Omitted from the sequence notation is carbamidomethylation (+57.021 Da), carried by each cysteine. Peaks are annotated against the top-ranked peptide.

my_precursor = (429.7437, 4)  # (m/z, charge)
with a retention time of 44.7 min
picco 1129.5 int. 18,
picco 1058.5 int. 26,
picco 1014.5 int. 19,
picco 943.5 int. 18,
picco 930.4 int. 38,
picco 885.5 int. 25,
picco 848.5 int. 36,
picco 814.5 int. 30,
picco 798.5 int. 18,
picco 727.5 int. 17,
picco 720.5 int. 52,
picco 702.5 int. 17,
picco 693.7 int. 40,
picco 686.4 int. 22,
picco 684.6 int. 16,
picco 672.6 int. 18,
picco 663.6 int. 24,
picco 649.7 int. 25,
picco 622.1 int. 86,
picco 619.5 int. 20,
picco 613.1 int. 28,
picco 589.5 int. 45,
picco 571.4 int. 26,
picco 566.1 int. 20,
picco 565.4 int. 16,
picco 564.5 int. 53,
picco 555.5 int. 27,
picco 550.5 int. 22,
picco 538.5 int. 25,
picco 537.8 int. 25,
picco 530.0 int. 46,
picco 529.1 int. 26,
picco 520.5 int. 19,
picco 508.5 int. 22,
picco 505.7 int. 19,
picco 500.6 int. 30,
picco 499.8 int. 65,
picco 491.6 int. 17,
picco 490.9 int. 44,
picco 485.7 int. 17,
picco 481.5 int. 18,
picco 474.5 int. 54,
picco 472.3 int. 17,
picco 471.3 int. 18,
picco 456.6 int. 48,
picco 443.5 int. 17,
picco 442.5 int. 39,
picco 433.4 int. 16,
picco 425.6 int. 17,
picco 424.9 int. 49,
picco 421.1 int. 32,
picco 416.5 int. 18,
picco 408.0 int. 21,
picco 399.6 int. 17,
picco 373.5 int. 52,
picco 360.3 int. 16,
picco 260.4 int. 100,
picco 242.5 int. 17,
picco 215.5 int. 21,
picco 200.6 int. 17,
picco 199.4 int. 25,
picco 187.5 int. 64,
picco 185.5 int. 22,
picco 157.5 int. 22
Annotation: 260.4 [y2+]; 622.1 [b11++]; 499.8 [b9++]; 187.5 [y3++]; 474.5 [y4+]; 564.5 [b10++]; 373.5 [y3+]; 456.6 [b8++]; 589.5 [y5+]; 490.9 [b9-H2O++]; 693.7 [b6-H2O+ or y12-H2O++]; 442.5 [b4+]; 421.1 [b7++]; 613.1 [b11-H2O++]; 555.5 [b5+]; 538.5 [b5-NH3+]; 663.6 [b12-H2O++]; 157.5 [b3++]; 672.6 [b12++]; 702.5 [y12++]
Proposed peptides:
1. IAKELREASEDTILK (prob. 99%)
Modifications: none | Precursor error: -0.5 ppm | Bonds covered: 10 of 14 | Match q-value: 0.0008 | Protein: ATP synthase F(0) complex subunit e, mitochondrial (ATP5ME, A0A6J0SB83) | Position in protein: 71-85 | Observed mass: 1714.946 Da | Order taken from the database: I1-K3, R6-E7, L14-K15

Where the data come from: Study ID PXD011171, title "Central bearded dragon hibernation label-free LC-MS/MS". Sampled organism(s): Pogona vitticeps. The digest was prepared with trypsin. Mass spectrometer: Orbitrap Fusion Lumos. The fragment scans are low resolution (about ±0.5 m/z).